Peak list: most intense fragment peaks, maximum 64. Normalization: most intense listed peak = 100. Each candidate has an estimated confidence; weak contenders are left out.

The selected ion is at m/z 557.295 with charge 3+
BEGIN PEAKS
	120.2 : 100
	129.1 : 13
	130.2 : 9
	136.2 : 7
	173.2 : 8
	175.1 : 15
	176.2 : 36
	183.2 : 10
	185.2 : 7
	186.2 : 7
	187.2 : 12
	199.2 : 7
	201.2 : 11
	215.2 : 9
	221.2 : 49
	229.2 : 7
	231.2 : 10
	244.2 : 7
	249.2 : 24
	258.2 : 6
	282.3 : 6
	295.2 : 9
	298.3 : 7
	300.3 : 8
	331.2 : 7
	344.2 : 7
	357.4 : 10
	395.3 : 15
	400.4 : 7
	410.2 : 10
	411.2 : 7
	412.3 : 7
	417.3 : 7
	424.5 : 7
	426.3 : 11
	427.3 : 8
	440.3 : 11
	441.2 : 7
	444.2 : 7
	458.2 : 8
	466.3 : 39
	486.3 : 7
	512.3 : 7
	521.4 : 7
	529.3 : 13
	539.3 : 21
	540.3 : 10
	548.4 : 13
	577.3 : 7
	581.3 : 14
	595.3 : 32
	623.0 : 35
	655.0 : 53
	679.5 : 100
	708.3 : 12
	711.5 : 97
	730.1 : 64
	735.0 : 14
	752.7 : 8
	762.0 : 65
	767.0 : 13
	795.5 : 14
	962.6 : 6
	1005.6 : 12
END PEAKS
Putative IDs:
#1 FTIM(+15.99)RPLSIEAGYR 0.50
#2 FTLM(+15.99)RPLSIEAGYR 0.50
Measured neutral mass: 1668.863 Da
Peak annotations (best match):
  175.1 y1
  395.3 y3
  466.3 y4
  595.3 y5
  298.3 y5++
  708.3 y6
  795.5 y7
  1005.6 y9
  581.3 y10++
  655.0 y11++
  711.5 y12++
  762.0 y13++
  249.2 b2
  962.6 b8
  577.3 y5-H2O
  231.2 b2-H2O
  344.2 b3-H2O
  529.3 b9-H2O++
  221.2 a2
  120.2 immonium F
  136.2 immonium Y

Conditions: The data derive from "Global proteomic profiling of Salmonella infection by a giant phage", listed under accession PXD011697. Proteolysis: trypsin. Spectra from Orbitrap Fusion Lumos. Expect fragment mass errors of up to 0.5 m/z.